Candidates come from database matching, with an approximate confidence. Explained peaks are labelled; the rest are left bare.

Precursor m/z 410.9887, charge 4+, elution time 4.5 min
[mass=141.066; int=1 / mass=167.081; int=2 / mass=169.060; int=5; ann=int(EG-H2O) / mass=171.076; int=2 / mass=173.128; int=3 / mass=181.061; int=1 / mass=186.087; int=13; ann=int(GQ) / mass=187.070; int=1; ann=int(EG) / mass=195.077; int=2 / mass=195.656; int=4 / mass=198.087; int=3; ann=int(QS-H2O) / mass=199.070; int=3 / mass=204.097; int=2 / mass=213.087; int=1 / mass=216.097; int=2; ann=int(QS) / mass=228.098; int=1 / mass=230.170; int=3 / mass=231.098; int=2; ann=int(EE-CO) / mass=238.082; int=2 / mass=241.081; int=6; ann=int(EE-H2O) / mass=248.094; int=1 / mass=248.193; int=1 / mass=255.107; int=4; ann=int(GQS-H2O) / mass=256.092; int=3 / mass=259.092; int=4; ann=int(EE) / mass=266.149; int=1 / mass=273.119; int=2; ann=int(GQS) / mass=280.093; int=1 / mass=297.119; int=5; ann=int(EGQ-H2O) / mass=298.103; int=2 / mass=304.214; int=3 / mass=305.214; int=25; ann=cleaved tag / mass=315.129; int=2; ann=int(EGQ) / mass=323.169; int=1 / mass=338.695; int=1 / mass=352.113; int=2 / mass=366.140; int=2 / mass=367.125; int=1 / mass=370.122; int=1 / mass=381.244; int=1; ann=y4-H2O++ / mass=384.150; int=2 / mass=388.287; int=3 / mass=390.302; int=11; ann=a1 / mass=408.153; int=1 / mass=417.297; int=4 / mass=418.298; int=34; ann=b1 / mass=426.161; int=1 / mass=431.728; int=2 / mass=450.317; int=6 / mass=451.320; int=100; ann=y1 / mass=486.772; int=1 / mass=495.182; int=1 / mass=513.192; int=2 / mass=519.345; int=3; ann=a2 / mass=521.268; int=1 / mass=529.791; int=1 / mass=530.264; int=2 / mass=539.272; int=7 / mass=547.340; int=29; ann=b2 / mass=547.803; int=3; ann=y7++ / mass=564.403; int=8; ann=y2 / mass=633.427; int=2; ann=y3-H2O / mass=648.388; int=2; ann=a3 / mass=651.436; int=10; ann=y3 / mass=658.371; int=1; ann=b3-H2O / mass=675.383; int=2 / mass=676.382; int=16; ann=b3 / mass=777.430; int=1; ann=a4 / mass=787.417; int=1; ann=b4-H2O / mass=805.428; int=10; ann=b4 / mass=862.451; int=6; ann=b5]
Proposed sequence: [TMTpro]-LEEEGQSLK[TMTpro] [confident, 99%]
Modifications: a TMTpro tag on the N-terminus and a TMTpro tag on K9
Elemental formula: C59[13C]14H123N13[15N]4O24
Calculated monoisotopic mass: 1639.9278 Da
Precursor mass error: -1.3 ppm
Intensity explained: 79%
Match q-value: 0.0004
Neutral mass: 1639.926 Da
Stretches of unproven order: none

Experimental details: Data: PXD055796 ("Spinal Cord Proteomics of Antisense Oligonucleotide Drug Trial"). Sample: Homo sapiens. Conditions of this sample: run type: fraction series; material: spinal cord tissue; extract: high-pH reversed-phase peptide fraction; fraction: 58. The digestion used trypsin. The peptide ions were fragmented by HCD; the mass spectrometer was Orbitrap Astral.